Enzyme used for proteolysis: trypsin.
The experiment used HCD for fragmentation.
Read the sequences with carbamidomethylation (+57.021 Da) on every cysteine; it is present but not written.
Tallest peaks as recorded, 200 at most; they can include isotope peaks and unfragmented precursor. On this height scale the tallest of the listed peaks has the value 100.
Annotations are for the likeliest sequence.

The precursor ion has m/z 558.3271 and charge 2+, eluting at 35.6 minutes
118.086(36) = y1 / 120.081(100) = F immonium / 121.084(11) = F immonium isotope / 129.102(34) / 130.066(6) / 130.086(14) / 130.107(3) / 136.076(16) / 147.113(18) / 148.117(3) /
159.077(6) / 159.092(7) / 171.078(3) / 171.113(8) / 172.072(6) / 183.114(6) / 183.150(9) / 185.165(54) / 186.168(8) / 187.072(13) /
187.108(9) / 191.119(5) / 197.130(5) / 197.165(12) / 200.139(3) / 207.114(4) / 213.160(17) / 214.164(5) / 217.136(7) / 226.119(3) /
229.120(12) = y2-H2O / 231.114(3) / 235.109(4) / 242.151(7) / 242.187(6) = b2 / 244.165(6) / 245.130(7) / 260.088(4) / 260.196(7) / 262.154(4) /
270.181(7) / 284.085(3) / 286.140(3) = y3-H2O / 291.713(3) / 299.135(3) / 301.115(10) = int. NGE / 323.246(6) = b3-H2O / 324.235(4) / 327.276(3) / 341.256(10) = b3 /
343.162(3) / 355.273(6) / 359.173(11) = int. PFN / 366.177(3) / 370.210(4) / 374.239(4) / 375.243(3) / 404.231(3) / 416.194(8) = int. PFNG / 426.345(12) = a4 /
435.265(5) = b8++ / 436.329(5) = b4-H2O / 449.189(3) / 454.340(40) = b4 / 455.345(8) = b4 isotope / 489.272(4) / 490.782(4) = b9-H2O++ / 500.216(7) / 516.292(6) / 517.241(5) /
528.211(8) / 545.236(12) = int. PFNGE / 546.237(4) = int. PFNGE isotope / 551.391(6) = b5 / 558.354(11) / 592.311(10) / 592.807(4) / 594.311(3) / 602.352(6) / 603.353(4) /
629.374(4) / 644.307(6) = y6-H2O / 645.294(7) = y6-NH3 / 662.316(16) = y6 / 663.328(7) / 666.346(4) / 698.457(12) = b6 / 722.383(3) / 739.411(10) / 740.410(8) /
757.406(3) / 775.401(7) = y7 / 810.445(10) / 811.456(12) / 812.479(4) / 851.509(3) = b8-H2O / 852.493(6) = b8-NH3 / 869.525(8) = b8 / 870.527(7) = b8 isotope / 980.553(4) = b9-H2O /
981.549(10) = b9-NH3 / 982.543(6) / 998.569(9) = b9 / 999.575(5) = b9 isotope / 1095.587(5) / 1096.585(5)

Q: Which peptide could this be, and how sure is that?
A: KLVLPFNGEV
Certainty: 0.99

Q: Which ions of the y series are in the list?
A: y1, y6 and y7.

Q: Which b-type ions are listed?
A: b2, b3, b4, b5, b6, b8 and b9.